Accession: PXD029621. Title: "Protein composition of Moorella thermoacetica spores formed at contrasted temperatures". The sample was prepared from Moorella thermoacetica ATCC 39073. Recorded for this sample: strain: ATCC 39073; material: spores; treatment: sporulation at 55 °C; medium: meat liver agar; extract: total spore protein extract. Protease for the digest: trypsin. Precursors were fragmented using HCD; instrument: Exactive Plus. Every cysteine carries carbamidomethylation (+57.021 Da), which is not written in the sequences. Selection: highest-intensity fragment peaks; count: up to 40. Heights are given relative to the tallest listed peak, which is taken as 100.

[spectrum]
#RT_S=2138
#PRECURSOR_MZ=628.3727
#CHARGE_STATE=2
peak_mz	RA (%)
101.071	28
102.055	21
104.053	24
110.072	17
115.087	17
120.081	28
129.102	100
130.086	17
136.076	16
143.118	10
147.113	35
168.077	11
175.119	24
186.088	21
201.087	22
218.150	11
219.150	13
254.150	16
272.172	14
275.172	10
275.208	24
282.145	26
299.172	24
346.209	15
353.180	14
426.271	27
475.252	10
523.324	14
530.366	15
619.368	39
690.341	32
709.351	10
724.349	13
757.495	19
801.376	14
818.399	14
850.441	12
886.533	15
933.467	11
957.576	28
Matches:
  QGIAENIAAIKK - 0.99
Mods: none
Elemental formula: C55H98N16O17
Precursor error: +1.0 ppm
Matched intensity: 58%
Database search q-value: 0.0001
Ions assigned: 129.102 is y1-H2O; 619.368 is prec-H2O 2+; 147.113 is y1; 957.576 is y9; 101.071 is a1; 282.145 is b3-NH3; 275.208 is y2; 299.172 is b3; 201.087 is internal-AE; 186.088 is b2; 102.055 is imm. E; 757.495 is y7; 130.086 is y1-NH3; 530.366 is y5; 886.533 is y8; 353.180 is b4-NH3; 850.441 is b9-H2O; 168.077 is b2-H2O; 709.351 is b7-NH3
Further peaks fit a co-eluting peptide: FKESQLEAMQSQEAGAK, 3+, precursor 627.97. Ions: 218.150 is y2; 275.172 is y3; 346.209 is y4; 475.252 is y5; 690.341 is y7; 818.399 is y8; 933.467 is b8